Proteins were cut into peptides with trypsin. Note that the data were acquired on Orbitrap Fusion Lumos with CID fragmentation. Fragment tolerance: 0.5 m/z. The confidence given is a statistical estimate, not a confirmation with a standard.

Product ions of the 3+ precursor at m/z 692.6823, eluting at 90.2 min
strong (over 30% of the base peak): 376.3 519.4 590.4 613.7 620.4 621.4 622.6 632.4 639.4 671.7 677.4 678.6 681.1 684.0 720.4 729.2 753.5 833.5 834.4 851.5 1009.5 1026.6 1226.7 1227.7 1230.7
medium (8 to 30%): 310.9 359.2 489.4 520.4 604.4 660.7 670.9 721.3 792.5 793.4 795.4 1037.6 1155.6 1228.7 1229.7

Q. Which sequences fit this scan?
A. (+229.16)-QAQYLGM(+15.99)SC(+57.02)DGPFK(+229.16) (confidence 99%)

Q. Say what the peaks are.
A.
310.9  y3 2+
359.2  y1-NH3
376.3  y1
519.4  b7 2+
620.4  y3
621.4  y3 13C
622.6  y9 2+
677.4  y4
720.4  b4
721.3  b4 13C
729.2  b11 2+
792.5  y5
833.5  b5
1037.6  b7